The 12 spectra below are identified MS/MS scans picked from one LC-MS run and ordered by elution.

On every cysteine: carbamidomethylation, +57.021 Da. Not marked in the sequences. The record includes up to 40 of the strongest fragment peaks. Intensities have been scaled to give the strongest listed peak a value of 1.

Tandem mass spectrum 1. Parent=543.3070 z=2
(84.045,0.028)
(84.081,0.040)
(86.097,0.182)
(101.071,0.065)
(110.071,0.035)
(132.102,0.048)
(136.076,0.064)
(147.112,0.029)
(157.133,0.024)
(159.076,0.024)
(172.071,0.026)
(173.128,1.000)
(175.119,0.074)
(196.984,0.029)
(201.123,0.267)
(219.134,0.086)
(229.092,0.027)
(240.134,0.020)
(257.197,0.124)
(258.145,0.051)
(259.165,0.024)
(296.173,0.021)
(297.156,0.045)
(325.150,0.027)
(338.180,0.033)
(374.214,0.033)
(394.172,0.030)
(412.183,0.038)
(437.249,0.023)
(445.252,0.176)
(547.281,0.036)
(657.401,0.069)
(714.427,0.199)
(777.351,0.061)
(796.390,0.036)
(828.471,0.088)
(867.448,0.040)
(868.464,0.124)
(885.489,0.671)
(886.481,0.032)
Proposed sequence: TVGNGIVAQAR
Est. probability: 0.99
Modifications: none | Formula: C45H80N16O15 | Bonds covered: 7 of 10 | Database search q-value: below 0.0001 | Species: Sordaria macrospora | Observed mass: 1084.599 Da
Assignments:
imm. Q-17 84.05
imm. L/I 86.10
imm. Q 101.07
int. GN 172.07
a2 173.13
y1 175.12
b2 201.12
int. GNG 229.09
b3-18 240.13
b3 258.15
y3 374.21
b5-17 412.18
y4 445.25
y6 657.40
y7 714.43
y8 828.47
y9-17 868.46
y9 885.49

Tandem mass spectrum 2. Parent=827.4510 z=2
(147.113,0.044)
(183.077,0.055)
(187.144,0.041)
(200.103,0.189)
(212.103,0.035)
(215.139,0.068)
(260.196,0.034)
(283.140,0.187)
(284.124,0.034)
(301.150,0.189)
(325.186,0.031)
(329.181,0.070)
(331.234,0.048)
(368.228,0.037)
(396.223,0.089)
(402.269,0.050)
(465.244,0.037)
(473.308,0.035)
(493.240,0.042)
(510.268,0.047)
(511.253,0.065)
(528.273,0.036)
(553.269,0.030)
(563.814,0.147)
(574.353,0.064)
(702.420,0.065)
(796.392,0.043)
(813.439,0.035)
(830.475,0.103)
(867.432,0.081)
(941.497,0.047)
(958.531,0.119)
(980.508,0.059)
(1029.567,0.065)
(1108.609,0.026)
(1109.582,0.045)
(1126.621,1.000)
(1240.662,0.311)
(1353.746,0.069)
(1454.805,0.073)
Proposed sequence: AQTLNPAQQQTAAAIK
Est. probability: 0.99
Modifications: none | Formula: C70H120N22O24 | Bonds covered: 14 of 15 | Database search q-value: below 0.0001 | Species: Sordaria macrospora | Observed mass: 1652.887 Da
Assignments:
y1 147.11
b2-17 183.08
int. TL-28 187.14
b2 200.10
int. NP 212.10
int. TL 215.14
y2 260.20
b3-18 283.14
b3-17 284.12
b3 301.15
int. LNP 325.19
int. TLN 329.18
y3 331.23
b4-18 396.22
y4 402.27
y5 473.31
b5-18 510.27
b5-17 511.25
b5 528.27
int. PAQQQ 553.27
y11^2 563.81
y6 574.35
y7 702.42
y8-17 813.44
y8 830.48
y9-17 941.50
y9 958.53
y10 1029.57
y11-18 1108.61
y11 1126.62
y12 1240.66
y13 1353.75
y14 1454.81

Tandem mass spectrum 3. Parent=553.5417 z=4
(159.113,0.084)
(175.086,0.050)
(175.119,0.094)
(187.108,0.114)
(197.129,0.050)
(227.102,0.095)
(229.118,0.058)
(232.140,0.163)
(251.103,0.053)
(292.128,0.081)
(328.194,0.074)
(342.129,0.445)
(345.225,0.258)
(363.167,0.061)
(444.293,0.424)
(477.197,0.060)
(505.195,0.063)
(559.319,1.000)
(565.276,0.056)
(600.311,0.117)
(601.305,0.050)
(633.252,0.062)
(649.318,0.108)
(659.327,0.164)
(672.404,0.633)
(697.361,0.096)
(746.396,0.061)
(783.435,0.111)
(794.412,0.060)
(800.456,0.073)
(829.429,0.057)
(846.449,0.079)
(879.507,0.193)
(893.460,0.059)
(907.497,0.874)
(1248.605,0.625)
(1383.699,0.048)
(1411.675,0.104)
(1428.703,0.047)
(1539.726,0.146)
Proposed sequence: KRDEAPPLPEDYQIDVIGR
Est. probability: 0.99
Modifications: none | Formula: C97H155N27O32 | Bonds covered: 12 of 18 | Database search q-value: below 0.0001 | Species: Sordaria macrospora | Observed mass: 2210.138 Da
Assignments:
y1 175.12
int. PE 227.10
int. ID 229.12
y2 232.14
int. YQ 292.13
y3-17 328.19
int. PED 342.13
y3 345.23
y4 444.29
int. PEDY 505.20
y5 559.32
b5 600.31
int. PEDYQ 633.25
int. PPLPED 649.32
y6 672.40
b6 697.36
y7-17 783.44
b7 794.41
y7 800.46
a8 879.51
b8 907.50
b11 1248.61
b12 1411.68
b13 1539.73

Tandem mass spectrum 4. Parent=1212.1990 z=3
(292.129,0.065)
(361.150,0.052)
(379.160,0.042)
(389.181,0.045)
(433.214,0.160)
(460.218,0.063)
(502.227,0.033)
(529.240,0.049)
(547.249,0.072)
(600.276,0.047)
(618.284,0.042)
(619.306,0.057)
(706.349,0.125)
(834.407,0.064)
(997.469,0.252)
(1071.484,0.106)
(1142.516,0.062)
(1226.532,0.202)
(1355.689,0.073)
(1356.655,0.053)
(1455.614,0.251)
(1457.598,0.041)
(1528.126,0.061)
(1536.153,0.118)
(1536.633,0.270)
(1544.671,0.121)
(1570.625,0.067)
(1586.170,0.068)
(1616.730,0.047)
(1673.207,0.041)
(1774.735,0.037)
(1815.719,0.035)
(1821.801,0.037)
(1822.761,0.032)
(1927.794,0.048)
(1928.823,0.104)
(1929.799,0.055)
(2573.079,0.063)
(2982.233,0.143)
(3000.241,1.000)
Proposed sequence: YGASSVAPSENPFRQDNPFDNDNDYQSSVGGGSR
Est. probability: 0.90
Modifications: none | Formula: C152H220N46O59 | Bonds covered: 11 of 33 | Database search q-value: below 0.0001 | Species: Sordaria macrospora | Observed mass: 3633.575 Da
Assignments:
b3 292.13
b4-18 361.15
b4 379.16
y5 433.21
b6-18 547.25
b7-18 618.28
y7 619.31
y8 706.35
y9 834.41
y10 997.47
b12-18 1142.52
y12 1226.53
y14 1455.61
y15 1570.63
y18 1928.82
y27-17 2982.23

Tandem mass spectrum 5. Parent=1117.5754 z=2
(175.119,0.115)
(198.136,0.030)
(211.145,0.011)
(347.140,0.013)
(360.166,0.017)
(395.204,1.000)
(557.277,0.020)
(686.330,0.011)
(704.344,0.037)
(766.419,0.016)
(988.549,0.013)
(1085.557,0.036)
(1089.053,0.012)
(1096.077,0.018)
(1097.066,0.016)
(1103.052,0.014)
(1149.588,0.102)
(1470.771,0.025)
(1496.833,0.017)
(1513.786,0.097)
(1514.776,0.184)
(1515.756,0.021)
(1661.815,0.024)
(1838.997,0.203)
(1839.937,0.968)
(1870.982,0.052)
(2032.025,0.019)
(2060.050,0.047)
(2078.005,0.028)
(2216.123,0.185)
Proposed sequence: GAMSPLFPAGRPSQILTDGYR
Est. probability: 0.90
Modifications: none | Formula: C99H156N28O29S | Bonds covered: 7 of 20 | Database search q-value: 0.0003 | Species: Sordaria macrospora | Observed mass: 2233.136 Da
Assignments:
y1 175.12
int. PL 211.15
b4 347.14
y3 395.20
b6 557.28
b7-18 686.33
b7 704.34
b11 1085.56
y20^2 1089.05
y10 1149.59
y14-17 1513.79
b18 1839.94
y17-17 1870.98
a20 2032.03
b20 2060.05

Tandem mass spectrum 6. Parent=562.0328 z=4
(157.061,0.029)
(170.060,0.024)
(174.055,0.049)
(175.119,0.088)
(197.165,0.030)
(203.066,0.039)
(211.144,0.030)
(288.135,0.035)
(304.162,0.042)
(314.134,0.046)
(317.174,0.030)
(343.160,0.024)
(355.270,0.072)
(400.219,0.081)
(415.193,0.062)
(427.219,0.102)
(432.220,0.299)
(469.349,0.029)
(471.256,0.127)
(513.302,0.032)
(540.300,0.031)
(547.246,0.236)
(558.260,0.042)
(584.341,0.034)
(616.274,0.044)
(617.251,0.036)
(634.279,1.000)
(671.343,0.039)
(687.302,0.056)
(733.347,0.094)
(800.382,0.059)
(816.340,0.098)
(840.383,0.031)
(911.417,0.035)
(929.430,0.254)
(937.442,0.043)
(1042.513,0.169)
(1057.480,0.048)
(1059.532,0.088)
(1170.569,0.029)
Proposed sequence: IPSELMEEIKEAAAVSDQER
Est. probability: 0.99
Modifications: none | Formula: C94H157N25O36S | Bonds covered: 13 of 19 | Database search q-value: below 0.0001 | Species: Sordaria macrospora | Observed mass: 2244.102 Da
Assignments:
y1 175.12
int. SD 203.07
b2 211.14
y2 304.16
int. PSE 314.13
int. EAAA 343.16
int. KEAA 400.22
y3-17 415.19
b4 427.22
y3 432.22
b5 540.30
y4 547.25
int. PSELM 558.26
y5-18 616.27
y5-17 617.25
y5 634.28
b6 671.34
int. PSELME 687.30
y6 733.35
b7 800.38
b8-18 911.42
b8 929.43
b9 1042.51

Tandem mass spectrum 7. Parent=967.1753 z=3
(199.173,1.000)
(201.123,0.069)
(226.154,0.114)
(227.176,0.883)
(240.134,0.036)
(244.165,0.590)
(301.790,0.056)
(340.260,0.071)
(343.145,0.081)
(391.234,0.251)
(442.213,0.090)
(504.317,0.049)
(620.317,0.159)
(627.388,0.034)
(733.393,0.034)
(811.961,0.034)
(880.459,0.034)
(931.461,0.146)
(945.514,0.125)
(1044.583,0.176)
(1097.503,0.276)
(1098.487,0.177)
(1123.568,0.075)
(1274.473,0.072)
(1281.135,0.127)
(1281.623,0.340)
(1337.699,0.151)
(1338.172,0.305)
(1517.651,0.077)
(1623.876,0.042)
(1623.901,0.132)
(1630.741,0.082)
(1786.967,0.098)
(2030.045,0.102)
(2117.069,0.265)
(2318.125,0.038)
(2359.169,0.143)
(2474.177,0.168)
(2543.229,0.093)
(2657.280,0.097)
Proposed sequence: LILSDNQSNEYPRPIDVPMNVLFPK
Est. probability: 0.90
Modifications: none | Formula: C131H207N33O39S | Bonds covered: 8 of 24 | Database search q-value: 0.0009 | Species: Sordaria macrospora | Observed mass: 2898.504 Da
Assignments:
y2-18 226.15
b2 227.18
y2 244.17
b3 340.26
int. PMN 343.15
y3 391.23
int. VPMN 442.21
y4 504.32
y14^2 811.96
y8 945.51
y9 1044.58
b10-17 1097.50
y22-17 2543.23

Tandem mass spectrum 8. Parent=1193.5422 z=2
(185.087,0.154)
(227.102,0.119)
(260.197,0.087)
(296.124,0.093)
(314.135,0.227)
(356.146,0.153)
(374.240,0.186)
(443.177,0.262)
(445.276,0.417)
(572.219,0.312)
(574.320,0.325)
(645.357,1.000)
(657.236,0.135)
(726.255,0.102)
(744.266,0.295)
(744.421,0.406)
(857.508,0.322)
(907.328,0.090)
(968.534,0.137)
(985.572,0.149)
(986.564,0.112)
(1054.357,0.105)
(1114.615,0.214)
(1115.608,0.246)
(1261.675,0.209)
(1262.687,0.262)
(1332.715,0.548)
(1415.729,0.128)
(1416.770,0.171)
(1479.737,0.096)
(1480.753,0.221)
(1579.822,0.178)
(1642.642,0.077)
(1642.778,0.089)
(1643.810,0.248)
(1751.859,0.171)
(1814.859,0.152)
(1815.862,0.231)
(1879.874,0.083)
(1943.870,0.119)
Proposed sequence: SPEEEGDYM[+15.9949]AFEQLVAEANLK
Est. probability: 0.99
Modifications: oxidation on M9 | Formula: C103H156N24O39S | Bonds covered: 16 of 20 | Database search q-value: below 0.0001 | Species: Sordaria macrospora | Observed mass: 2385.070 Da
Assignments:
int. PE 227.10
y2 260.20
b3-18 296.12
b3 314.14
int. PEE 356.15
y3 374.24
b4 443.18
y4 445.28
b5 572.22
y5 574.32
y6 645.36
int. PEEEGD 657.24
b7-18 726.26
b7 744.27
y7 744.42
y8 857.51
b8 907.33
y9-17 968.53
y9 985.57
b9 1054.36
y10 1114.62
y11 1261.68
y11 M+1 1262.69
y12 1332.72
y13 1479.74
b14 1642.64
y16 1814.86
y16 M+1 1815.86

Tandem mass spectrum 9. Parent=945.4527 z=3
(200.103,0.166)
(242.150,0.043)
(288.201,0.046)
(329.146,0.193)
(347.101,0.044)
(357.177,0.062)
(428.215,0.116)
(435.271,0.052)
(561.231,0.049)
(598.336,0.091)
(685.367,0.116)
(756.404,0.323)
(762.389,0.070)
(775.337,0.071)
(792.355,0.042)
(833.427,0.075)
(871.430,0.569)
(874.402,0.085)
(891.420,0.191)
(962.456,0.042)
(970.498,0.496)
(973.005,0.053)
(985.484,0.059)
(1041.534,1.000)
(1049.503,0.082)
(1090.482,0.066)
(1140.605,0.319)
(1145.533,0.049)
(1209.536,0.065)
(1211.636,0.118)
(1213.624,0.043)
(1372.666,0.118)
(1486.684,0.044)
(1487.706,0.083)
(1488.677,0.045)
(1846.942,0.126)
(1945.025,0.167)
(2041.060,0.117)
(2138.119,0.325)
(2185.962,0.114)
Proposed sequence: AQEVSYNVSELQDCAVAVDASYFLR
Est. probability: 0.99
Modifications: only the fixed ones | Formula: C123H188N32O43S | Bonds covered: 15 of 24 | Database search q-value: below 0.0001 | Species: Sordaria macrospora | Observed mass: 2833.336 Da
Assignments:
b2 200.10
int. LQ 242.15
y2 288.20
b3 329.15
int. DCA 347.10
int. QEV 357.18
b4 428.22
y3 435.27
y4 598.34
y5 685.37
y6 756.40
b7 792.36
y7 871.43
b8-17 874.40
b8 891.42
y8 970.50
y9 1041.53
y10 1140.61
y11 1211.64

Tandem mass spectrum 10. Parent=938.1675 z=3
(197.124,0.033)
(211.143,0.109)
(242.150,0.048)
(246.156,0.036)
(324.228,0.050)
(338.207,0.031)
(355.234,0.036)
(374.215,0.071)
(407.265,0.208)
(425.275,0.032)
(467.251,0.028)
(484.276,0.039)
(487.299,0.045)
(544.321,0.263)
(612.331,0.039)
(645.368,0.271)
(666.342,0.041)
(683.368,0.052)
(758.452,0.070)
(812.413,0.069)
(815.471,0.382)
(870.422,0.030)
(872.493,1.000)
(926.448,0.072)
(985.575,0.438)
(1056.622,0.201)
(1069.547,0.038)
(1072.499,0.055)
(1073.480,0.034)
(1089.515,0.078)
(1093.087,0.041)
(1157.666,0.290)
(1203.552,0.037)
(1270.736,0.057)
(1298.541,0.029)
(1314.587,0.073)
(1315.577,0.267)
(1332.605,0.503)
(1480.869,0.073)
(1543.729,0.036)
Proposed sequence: QLLEQAENYNEPLLTALGGLTGIQAR
Est. probability: 0.99
Modifications: none | Formula: C123H202N34O41 | Bonds covered: 22 of 25 | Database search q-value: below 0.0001 | Species: Sordaria macrospora | Observed mass: 2811.481 Da
Assignments:
int. PL 211.14
b2 242.15
y2 246.16
int. PLL 324.23
b3-17 338.21
b3 355.23
y3 374.22
int. PLLT 425.28
b4-17 467.25
b4 484.28
y4 487.30
y5 544.32
b5 612.33
y6 645.37
b6-17 666.34
b6 683.37
y7 758.45
b7 812.41
y8 815.47
y9 872.49
b8 926.45
y10 985.58
y11 1056.62
b9-17 1072.50
b9 1089.52
y12 1157.67
b10 1203.55
y13 1270.74
b11-18 1314.59
b11-17 1315.58
b11 1332.61
y15 1480.87

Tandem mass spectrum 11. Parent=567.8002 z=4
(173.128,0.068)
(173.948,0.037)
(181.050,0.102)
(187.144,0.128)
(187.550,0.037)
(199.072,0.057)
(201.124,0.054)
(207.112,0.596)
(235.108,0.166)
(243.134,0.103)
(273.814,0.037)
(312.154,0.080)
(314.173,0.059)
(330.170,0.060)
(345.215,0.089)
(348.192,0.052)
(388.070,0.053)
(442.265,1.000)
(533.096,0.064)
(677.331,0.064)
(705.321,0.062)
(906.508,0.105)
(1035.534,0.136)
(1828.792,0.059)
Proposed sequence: SFLESLVDTLQEDVLHPPTK
Est. probability: 0.90
Modifications: none | Formula: C102H162N24O34 | Bonds covered: 6 of 19 | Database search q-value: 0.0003 | Species: Sordaria macrospora | Observed mass: 2267.172 Da
Assignments:
int. SL-28 173.13
int. SL 201.12
a2 207.11
b2 235.11
int. LE 243.13
y3 345.22
b3 348.19
y4 442.27
y8 906.51
y9 1035.53

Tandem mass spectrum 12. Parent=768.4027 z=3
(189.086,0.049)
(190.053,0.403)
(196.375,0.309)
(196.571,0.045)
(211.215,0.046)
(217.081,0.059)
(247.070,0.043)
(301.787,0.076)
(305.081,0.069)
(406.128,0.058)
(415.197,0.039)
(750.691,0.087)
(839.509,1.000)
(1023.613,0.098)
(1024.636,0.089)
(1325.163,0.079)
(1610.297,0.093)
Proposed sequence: [+42.0106]-M[+15.9949]DTPYATEISIAIPAIQLAAR
Est. probability: 0.90
Modifications: acetylation on the N-terminus and oxidation on M1 | Formula: C102H167N25O33S | Bonds covered: 4 of 20 | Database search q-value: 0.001 | Species: Sordaria macrospora | Observed mass: 2302.186 Da
Assignments:
int. DT-28 189.09
b1 190.05
int. DT 217.08
b2 305.08
b3 406.13
y8 839.51

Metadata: This one is from Sordaria macrospora. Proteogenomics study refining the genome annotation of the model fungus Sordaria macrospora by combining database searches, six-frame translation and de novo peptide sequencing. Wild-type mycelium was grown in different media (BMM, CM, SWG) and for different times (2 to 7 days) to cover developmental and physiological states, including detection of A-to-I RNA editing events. Experimental condition: strain: R19027 (wild type); genotype: wild type; genome: PRJNA391581; material: mycelium; time: 7 days; medium: BMM liquid medium; method: trypsin digestion, pH 8. The proteins underwent trypsin digestion.